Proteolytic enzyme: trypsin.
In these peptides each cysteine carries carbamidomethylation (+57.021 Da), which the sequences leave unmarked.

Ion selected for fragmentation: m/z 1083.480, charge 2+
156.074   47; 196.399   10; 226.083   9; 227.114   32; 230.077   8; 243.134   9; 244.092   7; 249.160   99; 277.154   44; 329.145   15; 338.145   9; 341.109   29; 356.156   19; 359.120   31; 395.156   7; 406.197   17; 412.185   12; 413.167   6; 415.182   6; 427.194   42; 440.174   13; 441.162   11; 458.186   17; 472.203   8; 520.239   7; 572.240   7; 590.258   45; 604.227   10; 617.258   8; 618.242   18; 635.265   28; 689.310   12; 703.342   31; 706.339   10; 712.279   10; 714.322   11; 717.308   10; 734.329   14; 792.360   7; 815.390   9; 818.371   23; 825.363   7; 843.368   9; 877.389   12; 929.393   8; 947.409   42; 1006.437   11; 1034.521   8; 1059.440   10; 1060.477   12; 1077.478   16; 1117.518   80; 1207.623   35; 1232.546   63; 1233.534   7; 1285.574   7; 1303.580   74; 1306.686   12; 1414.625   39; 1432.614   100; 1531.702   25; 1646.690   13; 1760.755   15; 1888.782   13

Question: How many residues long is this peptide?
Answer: 19 residues.

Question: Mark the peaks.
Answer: 156.074 (y(1) +H), 227.114 (y(2) +A), 356.156 (y(3) +E), 427.194 (y(4) +A), 590.258 (y(5) +Y), 703.342 (y(6) +L), 818.371 (y(7) +D), 947.409 (y(8) +E), 1060.477 (y(9) +L), 1117.518 (y(10) +G), 1232.546 (y(11) +D), 1303.580 (y(12) +A), 1432.614 (y(13) +E), 1531.702 (y(14) +V), 1646.690 (y(15) +D), 1760.755 (y(16) +N), 277.154 (b(2) +YI), 406.197 (b(3) +E), 520.239 (b(4) +N), 635.265 (b(5) +D), 734.329 (b(6) +V), 338.145 (y(3)-H2O), 572.240 (y(5)-H2O), 929.393 (y(8)-H2O), 1285.574 (y(12)-H2O), 1414.625 (y(13)-H2O), 617.258 (b(5)-H2O), 618.242 (b(5)-NH3), 717.308 (b(6)-NH3), 249.160 (a(2)), 706.339 (a(6)), 226.083 (int(EN-H2O)), 230.077 (int(ND)), 243.134 (int(IE)), 244.092 (int(EN)), 329.145 (int(NDV)), 341.109 (int(END-H2O)), 359.120 (int(END)), 415.182 (int(DVEA)), 458.186 (int(ENDV)), 472.203 (int(IEND))

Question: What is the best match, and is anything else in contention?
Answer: YIENDVEADGLEDLYAEAH
P(correct): 0.99